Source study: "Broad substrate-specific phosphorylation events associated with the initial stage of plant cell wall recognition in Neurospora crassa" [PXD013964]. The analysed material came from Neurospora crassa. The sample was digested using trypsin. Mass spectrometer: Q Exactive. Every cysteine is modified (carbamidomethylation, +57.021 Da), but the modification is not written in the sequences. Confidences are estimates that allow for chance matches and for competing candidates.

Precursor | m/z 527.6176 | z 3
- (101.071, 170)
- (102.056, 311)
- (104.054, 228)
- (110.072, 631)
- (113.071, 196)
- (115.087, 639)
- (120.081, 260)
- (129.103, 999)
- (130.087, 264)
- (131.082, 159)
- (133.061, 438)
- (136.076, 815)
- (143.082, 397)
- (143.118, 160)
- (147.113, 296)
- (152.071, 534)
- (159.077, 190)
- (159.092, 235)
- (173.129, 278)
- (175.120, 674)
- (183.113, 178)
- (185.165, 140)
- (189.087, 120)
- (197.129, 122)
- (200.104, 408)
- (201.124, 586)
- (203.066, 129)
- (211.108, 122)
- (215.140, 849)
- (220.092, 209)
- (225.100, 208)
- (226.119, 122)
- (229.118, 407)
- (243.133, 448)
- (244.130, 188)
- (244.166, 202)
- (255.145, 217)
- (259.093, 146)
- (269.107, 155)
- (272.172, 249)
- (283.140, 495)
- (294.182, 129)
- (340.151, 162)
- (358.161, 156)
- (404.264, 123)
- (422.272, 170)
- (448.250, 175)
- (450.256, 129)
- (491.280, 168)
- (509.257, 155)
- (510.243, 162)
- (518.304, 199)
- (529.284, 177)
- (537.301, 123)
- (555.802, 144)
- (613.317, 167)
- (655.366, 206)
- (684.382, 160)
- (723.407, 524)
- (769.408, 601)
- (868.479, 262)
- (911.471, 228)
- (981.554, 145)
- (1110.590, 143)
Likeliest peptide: LEEVELVNHNTKR (0.99)
Modified residues: none
Theoretical neutral mass: 1579.8318 Da
Explained intensity: 29%
Bond coverage: 9 of 12
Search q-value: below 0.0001
Neutral mass: 1579.831 Da
Assignments:
ion	m/z
imm E	102.056
imm H	110.072
y1	175.120
a2	215.140
b2	243.133
internal-EEV-H2O	340.151
internal-EEV	358.161
y3	404.264
y8++	491.280
y4	518.304
y9++	555.802
y5	655.366
y6	769.408
y7	868.479
y8	981.554
y9	1110.590